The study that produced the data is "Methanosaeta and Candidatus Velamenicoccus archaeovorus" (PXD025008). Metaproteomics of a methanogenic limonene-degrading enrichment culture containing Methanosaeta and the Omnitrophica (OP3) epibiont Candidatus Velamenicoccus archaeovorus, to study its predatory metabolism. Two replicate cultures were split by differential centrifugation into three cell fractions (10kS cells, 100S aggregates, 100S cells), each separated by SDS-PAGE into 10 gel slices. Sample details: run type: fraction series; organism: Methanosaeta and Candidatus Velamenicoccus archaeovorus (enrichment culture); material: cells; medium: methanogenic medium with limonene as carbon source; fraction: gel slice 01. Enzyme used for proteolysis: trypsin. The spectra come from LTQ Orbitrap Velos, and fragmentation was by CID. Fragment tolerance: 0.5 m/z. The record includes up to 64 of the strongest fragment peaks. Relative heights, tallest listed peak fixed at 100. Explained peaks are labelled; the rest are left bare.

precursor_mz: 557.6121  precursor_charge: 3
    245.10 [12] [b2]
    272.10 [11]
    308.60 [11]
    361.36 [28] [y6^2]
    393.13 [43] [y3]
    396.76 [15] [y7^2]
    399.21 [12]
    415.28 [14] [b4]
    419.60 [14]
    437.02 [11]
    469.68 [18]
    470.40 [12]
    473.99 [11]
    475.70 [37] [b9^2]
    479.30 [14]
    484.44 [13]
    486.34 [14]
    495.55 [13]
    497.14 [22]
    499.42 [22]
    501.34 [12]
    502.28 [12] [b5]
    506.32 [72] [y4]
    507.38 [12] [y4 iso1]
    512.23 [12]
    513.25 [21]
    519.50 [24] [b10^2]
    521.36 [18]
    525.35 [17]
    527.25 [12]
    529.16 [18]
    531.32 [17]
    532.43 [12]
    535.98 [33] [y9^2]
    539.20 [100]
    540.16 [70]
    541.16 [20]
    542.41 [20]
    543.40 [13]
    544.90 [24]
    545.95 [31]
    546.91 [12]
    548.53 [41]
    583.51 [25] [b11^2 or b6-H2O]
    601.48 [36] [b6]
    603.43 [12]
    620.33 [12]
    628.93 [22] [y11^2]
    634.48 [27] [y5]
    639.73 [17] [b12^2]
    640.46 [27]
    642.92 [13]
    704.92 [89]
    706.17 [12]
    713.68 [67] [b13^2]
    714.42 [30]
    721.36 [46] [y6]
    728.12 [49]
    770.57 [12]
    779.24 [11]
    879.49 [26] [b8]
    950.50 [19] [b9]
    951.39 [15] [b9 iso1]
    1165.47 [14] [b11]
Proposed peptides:
1. IMGLSVYDASQLM[Oxidation]AR, probability 99%
Modifications: oxidation on M13
Formula: C71H119N19O23S2
Precursor mass error: -1.4 ppm
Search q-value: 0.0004